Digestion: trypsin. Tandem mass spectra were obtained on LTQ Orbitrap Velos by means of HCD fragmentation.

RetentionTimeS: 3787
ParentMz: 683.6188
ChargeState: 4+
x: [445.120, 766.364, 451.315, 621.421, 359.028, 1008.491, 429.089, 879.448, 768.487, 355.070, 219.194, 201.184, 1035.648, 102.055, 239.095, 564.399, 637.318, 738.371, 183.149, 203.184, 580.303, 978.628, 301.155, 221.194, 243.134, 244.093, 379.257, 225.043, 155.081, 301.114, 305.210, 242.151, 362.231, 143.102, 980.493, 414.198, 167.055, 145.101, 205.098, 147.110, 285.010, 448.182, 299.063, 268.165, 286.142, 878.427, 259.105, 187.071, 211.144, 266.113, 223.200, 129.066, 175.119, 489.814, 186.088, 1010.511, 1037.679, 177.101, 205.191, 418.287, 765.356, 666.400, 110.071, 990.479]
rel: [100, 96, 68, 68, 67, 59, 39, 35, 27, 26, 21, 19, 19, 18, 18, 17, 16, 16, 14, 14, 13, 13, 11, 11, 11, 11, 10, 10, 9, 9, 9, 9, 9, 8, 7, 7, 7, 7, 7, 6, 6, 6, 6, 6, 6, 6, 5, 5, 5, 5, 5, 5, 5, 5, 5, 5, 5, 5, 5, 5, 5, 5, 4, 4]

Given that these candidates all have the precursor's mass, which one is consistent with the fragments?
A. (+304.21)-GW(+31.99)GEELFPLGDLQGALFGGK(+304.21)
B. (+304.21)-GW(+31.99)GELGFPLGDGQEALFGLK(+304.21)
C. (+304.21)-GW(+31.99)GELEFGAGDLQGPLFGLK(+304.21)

C ((+304.21)-GW(+31.99)GELEFGAGDLQGPLFGLK(+304.21)).

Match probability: 90%
Fragment matches:
E immonium: 102.055
internal-GA: 129.066
internal-GP: 155.081
internal-FG-CO: 177.101
internal-PL-CO: 183.149
internal-QG: 186.088
internal-GE: 187.071
internal-FG: 205.098
internal-PL: 211.144
internal-LQ: 242.151
internal-EL: 243.134
internal-AGD: 244.093
internal-GPL: 268.165
internal-GDL: 286.142
internal-GAGD: 301.114
intact tag: 305.210
b1: 362.231
internal-GDLQ: 414.198
y1: 451.315
y6++: 489.814
y2: 564.399
b2: 580.303
y3: 621.421
b3: 637.318
a4: 738.371
b4: 766.364
y4: 768.487
b5: 879.448
y6: 978.628
a6: 980.493
b6-H2O: 990.479
b6: 1008.491
y7: 1035.648